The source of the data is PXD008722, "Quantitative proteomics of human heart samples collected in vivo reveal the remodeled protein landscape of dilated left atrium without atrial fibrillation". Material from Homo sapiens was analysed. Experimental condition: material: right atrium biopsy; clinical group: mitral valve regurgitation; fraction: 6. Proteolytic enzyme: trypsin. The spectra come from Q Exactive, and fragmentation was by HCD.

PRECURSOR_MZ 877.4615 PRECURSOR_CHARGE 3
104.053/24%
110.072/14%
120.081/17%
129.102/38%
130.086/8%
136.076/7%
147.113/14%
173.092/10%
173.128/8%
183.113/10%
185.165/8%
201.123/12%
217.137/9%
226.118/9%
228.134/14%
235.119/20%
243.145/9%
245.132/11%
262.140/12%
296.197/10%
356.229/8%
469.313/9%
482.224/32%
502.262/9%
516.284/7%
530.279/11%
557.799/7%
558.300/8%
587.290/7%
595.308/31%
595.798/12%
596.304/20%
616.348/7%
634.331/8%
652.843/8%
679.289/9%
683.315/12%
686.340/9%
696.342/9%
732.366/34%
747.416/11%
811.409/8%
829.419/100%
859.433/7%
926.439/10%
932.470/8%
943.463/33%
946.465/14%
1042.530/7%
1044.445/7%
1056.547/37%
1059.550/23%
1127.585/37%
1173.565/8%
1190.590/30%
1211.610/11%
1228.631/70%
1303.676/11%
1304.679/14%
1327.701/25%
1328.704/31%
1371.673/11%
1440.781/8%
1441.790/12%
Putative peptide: INKLM[+15.9949]NESLMLVTALNPHIGYDK
ID confidence: 0.99
Elemental formula: C116H192N30O35S2
Calculated mass: 2629.3608 Da
Precursor mass error: +0.7 ppm
Matched intensity: 84%
Species: Homo sapiens
Explained peaks: y7 = 829.419; y11 = 1228.631; y1-H2O = 129.102; y9 = 1056.547; y10 = 1127.585; y6 = 732.366; y8 = 943.463; y4 = 482.224; y12 M+1 = 1328.704; y5 = 595.308; b10 = 1190.590; y12 = 1327.701; imm. M = 104.053; b9 = 1059.550; internal PH = 235.119; b11 M+1 = 1304.679; b2 = 228.134; imm. H = 110.072; y1 = 147.113; b8 = 946.465; b10++ = 595.798; y13 M+1 = 1441.790; internal PHIGYD = 683.315; y2 = 262.140; internal SL = 201.123; b9++ = 530.279; internal LM = 245.132; b11 = 1303.676; y11-NH3 = 1211.610; internal SL-H2O = 183.113; internal TA = 173.092; y8-NH3 = 926.439; b4 = 469.313; internal LM-CO = 217.137; internal NK = 243.145; y13 = 1440.781; internal SL-CO = 173.128; b3 = 356.229; y1-NH3 = 130.086; y7-H2O = 811.409; b10-NH3 = 1173.565; b9-NH3 = 1042.530; b5 = 616.348; b7 = 859.433; b10-NH3++ = 587.290; imm. Y = 136.076